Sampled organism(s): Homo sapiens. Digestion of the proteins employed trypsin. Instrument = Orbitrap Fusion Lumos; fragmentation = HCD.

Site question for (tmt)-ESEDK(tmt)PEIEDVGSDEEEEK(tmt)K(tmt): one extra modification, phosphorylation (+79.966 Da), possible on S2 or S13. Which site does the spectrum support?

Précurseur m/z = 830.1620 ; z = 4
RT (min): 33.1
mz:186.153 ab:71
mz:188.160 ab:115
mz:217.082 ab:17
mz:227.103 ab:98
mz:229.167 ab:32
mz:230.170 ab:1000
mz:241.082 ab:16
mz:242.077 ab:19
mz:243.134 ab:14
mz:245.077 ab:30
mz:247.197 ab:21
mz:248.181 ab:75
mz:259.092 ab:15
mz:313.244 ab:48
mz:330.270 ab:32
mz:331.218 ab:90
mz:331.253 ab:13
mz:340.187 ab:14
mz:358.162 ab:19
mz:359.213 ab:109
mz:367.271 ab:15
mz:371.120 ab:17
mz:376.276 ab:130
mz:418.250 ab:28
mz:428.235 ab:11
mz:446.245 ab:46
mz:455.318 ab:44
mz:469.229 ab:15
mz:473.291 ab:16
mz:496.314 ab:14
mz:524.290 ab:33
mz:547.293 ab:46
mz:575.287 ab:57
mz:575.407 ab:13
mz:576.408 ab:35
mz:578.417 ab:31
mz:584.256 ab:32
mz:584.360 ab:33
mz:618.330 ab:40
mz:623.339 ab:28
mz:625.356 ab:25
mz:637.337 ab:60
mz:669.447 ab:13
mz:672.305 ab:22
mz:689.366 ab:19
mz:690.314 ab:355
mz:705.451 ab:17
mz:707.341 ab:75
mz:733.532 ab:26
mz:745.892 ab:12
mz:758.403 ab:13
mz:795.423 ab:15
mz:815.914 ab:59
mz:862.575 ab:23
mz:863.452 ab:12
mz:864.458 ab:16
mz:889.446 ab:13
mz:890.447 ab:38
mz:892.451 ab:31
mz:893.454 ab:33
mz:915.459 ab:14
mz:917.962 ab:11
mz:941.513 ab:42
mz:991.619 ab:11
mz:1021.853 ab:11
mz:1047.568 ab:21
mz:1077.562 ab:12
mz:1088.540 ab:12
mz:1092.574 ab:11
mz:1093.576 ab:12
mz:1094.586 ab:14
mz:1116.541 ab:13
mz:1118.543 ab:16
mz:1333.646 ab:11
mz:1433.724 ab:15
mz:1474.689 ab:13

Putting the modification on S13 matches b7^2 at 637.337, b4 at 690.314 and b10^2 at 815.914; putting it on S2 does not. Assigned site S13: (tmt)-ESEDK(tmt)PEIEDVGS(ph)DEEEEK(tmt)K(tmt).

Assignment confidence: 0.99
Fragment ions:
230.170,cleaved tag
331.218,a1
340.187,int PEI
358.162,int IED
359.213,b1
367.271,y2^2
376.276,y1
418.250,a2
428.235,b2-18
446.245,b2
469.229,int PEIE
496.314,y4^2
524.290,b5^2
547.293,a3
575.287,b3
584.256,int PEIED
584.360,int K(tmt)PE
625.356,y6^2
637.337,b7^2
672.305,b4-18
689.366,int SEDK(tmt)
690.314,b4
733.532,y2
745.892,y9-98^2
758.403,b9^2
795.423,y10-98^2
815.914,b10^2
862.575,y3
991.619,y4
1047.568,b5